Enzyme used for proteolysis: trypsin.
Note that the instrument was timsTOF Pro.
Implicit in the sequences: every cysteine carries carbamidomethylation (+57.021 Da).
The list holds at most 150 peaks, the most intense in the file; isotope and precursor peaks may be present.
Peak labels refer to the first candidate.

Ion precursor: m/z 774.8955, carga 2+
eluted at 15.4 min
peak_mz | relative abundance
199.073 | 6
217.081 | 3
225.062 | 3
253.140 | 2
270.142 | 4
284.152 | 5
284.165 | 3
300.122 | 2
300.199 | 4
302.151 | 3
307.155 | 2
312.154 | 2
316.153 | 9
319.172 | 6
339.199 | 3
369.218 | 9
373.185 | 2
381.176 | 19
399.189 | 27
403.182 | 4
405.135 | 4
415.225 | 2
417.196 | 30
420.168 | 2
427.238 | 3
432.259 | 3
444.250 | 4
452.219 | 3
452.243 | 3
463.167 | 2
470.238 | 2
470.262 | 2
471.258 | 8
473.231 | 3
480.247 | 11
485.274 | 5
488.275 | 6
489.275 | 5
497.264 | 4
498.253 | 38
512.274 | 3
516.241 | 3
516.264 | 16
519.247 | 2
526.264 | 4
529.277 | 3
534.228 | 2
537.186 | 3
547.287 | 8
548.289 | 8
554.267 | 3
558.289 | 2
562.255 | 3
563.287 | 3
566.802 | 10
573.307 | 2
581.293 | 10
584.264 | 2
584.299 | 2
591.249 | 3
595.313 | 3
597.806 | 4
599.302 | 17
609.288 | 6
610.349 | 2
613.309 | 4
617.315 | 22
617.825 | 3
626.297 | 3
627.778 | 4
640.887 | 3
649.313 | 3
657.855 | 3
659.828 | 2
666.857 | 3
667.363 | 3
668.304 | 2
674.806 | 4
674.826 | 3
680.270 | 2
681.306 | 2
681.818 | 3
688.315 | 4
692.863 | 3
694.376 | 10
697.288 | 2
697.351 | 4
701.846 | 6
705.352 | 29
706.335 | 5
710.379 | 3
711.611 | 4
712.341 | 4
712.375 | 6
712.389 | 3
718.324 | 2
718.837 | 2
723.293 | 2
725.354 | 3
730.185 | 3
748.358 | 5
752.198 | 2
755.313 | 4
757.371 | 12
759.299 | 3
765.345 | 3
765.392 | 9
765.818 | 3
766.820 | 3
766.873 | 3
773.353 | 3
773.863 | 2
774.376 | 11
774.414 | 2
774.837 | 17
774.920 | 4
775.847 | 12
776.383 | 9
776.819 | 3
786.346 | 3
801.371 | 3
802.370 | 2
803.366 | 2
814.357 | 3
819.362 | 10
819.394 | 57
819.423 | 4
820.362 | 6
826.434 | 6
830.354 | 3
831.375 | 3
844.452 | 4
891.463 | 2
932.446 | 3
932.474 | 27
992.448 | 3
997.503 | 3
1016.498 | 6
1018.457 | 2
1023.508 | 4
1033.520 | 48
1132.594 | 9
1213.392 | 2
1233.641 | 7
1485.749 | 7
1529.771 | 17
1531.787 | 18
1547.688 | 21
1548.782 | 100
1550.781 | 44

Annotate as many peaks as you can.
ion	m/z
precursor+	1548.782
y8+	819.394
y10+	1033.520
b5-H2O+	498.253
b4+	417.196
y7+	705.352
y9+	932.474
b4-H2O+	399.189
b6+	617.315
b6-H2O+	599.302
b5+	516.264
y11++	566.802
y11+	1132.594
b3+	316.153
y5+	547.287
y12+	1233.641
b2-H2O+	199.073
y3+	319.172
y10-NH3+	1016.498
b8-H2O+	826.434
b8+	844.452
y7-NH3+	688.315
y4+	432.259
b7-H2O+	712.389
y14++	710.379
y3-NH3+	302.151
y8-H2O+	801.371
b2+	217.081
y13++ iso1	667.363
y13-H2O++	657.855
y13++	666.857
y5-H2O+	529.277
y8-H2O+ iso1	802.370
y4-NH3+	415.225
y11-NH3++	558.289

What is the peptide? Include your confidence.
ESVTVTLNGTDISGR
Confidence: very high